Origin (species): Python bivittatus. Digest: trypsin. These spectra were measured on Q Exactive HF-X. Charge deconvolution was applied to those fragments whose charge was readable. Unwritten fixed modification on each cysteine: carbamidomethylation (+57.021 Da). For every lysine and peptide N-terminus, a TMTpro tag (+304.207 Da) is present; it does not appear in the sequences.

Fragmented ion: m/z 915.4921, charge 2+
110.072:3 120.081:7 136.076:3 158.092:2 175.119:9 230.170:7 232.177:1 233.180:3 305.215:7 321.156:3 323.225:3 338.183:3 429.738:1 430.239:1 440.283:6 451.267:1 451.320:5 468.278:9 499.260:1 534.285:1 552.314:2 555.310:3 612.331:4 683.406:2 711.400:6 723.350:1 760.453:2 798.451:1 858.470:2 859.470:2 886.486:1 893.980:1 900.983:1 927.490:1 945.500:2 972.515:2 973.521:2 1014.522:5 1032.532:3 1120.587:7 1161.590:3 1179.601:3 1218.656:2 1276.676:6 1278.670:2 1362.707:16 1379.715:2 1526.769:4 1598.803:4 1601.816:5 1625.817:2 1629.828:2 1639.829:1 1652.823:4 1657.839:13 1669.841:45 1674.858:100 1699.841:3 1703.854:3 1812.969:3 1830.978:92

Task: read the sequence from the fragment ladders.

The precursor has m/z 915.4921 and charge 2+, which gives a neutral mass of 1828.970 Da.

y series, reading in from the C-terminus, initial value water plus a proton (19.018):
y1 175.119: +156.101 = R
y2 338.183: +163.064 = Y
y3 451.267: +113.084 = L/I
y4 552.314: +101.047 = T
y6 798.451: +246.137 = possibly F + V (order not shown)
y8 972.515: +174.064 = a mass that would fit S + S
y10 1218.656: +246.141 = possibly F + V (order not shown)
y12 1362.707: +144.051 = possibly G + S (order not shown)
Remaining mass between the last y ion and MH+: 467.27 = Y with the terminal +304.21

In the b series, reading runs from the N-terminus and begins at a proton (1.007):
b1 468.278: +467.271 = Y with the terminal +304.21
b2 555.310: +87.032 = S
b3 612.331: +57.021 = G
b4 711.400: +99.069 = V
b5 858.470: +147.070 = F
b6 945.500: +87.030 = S
b7 1032.532: +87.032 = S
b8 1179.601: +147.069 = F
b9 1278.670: +99.069 = V
b10 1379.715: +101.045 = T
Last b -> MH+ - H2O (whole peptide): 432.25 = residues not identified by this step

The peptide comes out as YSGVFSSFVTIYR, calculated mass 1828.968 Da. Caveat: nothing in these steps tells L from I.

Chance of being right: 0.99
Annotated peaks: 1362.707 is y12 | 468.278 is b1 | 175.119 is y1 | 120.081 is F immonium | 305.215 is tag ion | 711.400 is b4 | 440.283 is a1 | 1014.522 is b7-H2O | 612.331 is b3 | 555.310 is b2 | 321.156 is y2-NH3 | 1161.590 is b8-H2O | 1032.532 is b7 | 1179.601 is b8 | 136.076 is Y immonium | 338.183 is y2 | 1278.670 is b9 | 683.406 is a4 | 945.500 is b6 | 859.470 is b5 isotope | 552.314 is y4 | 858.470 is b5 | 1218.656 is y10 | 1379.715 is b10 | 158.092 is y1-NH3 | 973.521 is y8 isotope | 972.515 is y8 | 451.267 is y3 | 798.451 is y6 | 927.490 is b6-H2O